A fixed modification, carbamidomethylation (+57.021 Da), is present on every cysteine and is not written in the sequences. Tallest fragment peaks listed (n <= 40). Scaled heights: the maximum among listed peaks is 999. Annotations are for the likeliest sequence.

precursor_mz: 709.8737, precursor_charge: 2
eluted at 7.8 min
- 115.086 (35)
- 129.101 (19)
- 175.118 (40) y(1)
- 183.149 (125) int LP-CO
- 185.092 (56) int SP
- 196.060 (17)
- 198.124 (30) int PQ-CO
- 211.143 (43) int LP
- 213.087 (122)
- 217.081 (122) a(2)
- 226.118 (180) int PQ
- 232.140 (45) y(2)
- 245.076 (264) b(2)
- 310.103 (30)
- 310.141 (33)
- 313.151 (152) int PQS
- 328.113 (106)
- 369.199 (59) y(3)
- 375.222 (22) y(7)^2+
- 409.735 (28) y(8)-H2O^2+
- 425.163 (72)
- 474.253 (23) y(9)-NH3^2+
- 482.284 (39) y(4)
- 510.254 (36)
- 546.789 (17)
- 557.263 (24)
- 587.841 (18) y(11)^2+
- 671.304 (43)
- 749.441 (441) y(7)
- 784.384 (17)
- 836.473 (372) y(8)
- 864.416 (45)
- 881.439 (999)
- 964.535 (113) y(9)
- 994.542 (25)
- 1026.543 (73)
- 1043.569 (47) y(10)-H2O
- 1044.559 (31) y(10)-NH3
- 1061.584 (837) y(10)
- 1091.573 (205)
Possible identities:
1) DELPQSPGLIHGR, probability 99%
PTMs: none
Share of listed intensity explained: 62%
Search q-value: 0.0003
Order taken from the database: D1-E2, P7-L9

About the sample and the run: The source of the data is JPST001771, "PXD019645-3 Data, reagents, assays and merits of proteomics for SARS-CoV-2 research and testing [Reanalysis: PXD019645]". Digestion: trypsin. MS used: Orbitrap Fusion Lumos.